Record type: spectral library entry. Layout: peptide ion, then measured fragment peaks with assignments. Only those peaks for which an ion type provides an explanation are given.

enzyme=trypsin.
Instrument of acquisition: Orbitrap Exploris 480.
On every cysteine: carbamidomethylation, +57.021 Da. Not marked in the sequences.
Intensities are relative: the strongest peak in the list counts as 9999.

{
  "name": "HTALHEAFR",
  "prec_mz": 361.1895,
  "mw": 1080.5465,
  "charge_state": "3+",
  "mass_to_charge": [110.071,112.087,120.081,145.097,158.092,173.092,175.119,221.103,239.114,249.098,251.150,267.109,292.141,305.162,310.151,322.187,393.224,395.240,405.224,423.235,504.256,522.267,560.293,659.325,689.335,772.408,843.445,944.492],
  "height": [9999,188,889,318,447,421,1803,189,997,227,159,277,369,380,947,517,1963,577,843,1549,439,4218,510,3850,274,272,185,268],
  "ion": ["imm. H","imm. R-NH3","imm. F","internal TA-CO","y1-NH3","internal TA","y1","b2-H2O","b2","internal HE-H2O","internal LH","internal HE","b3-H2O","y2-NH3","b3","y2","y3","a4","b4-H2O","b4","y4-H2O","y4","b5","y5","b6","y6","y7","y8"]
}
Chance of being right: 0.99

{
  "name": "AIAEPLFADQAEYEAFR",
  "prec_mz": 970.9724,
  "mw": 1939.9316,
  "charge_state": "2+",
  "mass_to_charge": [120.081,136.076,157.134,175.119,183.149,185.129,201.087,211.144,256.166,265.119,293.114,298.140,357.213,385.209,393.224,429.249,522.267,544.275,685.331,814.367,885.406,996.442,1013.468,1128.495,1199.532,1346.601,1459.685,1556.737,1756.808],
  "height": [599,883,1333,627,1034,1899,700,958,1160,307,1145,342,500,453,438,405,269,748,808,875,1332,393,2512,2978,3930,4243,622,9999,287],
  "ion": ["imm. F","imm. Y","a2","y1","internal PL-CO","b2","internal AE","internal PL","b3","internal EY-CO","internal EY","internal AEP","a4","b4","y3","internal PLFA","y4","internal PLFAD","y5","y6","y7","y8-NH3","y8","y9","y10","y11","y12","y13","y15"]
}
Chance of being right: 0.99

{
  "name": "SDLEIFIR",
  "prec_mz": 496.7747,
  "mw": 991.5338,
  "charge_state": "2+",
  "mass_to_charge": [120.081,175.071,175.119,203.066,316.150,435.271,548.356,677.398,790.482],
  "height": [9999,495,1623,875,972,1263,3064,3076,1844],
  "ion": ["imm. F","a2","y1","b2","b3","y3","y4","y5","y6"]
}
Chance of being right: 0.99